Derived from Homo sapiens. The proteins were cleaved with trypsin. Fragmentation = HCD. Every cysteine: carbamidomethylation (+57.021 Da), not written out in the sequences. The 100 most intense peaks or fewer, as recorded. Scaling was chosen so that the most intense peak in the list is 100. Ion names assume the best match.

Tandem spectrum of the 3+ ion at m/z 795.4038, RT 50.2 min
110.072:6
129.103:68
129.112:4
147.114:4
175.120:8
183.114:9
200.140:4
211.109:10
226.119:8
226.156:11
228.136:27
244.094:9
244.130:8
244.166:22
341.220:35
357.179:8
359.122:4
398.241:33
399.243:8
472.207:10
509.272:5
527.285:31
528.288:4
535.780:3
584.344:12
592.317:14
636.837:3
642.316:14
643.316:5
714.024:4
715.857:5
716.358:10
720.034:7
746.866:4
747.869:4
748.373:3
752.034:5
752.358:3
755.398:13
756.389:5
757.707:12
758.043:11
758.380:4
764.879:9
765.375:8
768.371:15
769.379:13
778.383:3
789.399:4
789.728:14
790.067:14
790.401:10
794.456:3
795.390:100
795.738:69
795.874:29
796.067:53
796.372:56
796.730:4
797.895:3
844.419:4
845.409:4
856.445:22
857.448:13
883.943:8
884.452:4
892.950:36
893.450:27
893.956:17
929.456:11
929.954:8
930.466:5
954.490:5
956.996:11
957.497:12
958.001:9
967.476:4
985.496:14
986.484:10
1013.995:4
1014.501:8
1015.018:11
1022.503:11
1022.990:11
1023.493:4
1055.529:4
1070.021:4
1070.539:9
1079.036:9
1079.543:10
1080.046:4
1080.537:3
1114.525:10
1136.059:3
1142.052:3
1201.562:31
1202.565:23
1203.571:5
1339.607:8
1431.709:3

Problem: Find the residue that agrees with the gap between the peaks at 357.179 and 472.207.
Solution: Gap: 115.028 | Match: aspartate (D) | Residue mass: 115.027

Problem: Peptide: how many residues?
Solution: 21 amino acid residues.

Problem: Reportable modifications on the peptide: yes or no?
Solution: None.

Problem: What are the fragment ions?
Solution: y1+ = 147.114; y2+ = 244.166; y3+ = 341.220; y4+ = 398.241; y5+ = 527.285; y6+ = 642.316; y7+ = 755.398; y8+ = 856.445; y9+ = 985.496; y10+ = 1114.525; y11+ = 1201.562; y13++ = 715.857; y15++ = 844.419; y16++ = 892.950; y17++ = 956.996; y18++ = 1014.501; y19++ = 1079.036; y20++ = 1136.059; y20+++ = 757.707; b2+ = 228.136; b3+ = 357.179; b4+ = 472.207; b8+ = 954.490; b9+ = 1055.529; b10++ = 592.317; b13++ = 764.879; b16++ = 929.456; b18++ = 1022.503; y1-H2O+ = 129.103; y2-H2O+ = 226.156; y5-H2O+ = 509.272; y9-H2O+ = 967.476; y16-H2O++ = 883.943; y19-H2O++ = 1070.021; y19-NH3++ = 1070.539; b2-NH3+ = 211.109; b18-NH3++ = 1013.995; a2+ = 200.140; precursor-H2O+++ = 789.399; precursor-NH3+++ = 789.728; NE internal = 244.094; DK internal = 244.130; NED internal = 359.122; PKETK internal = 584.344; y4+ iso1 = 399.243; y5+ iso1 = 528.288; y6+ iso1 = 643.316; y20+++ iso1 = 758.043; y20+++ iso2 = 758.380; b13++ iso1 = 765.375; precursor-NH3+++ iso1 = 790.067; precursor-NH3+++ iso2 = 790.401; y8+ iso1 = 857.448; y16-H2O++ iso1 = 884.452; y16++ iso1 = 893.450; y16++ iso2 = 893.956; b16++ iso1 = 929.954; y17++ iso1 = 957.497; y17++ iso2 = 958.001; y19++ iso1 = 1079.543; y19++ iso2 = 1080.046; y11+ iso1 = 1202.565; y11+ iso2 = 1203.571

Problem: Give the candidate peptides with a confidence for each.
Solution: LNEDKPKETKSEETLDEGPPK
Confidence: 99%
Close rivals: none found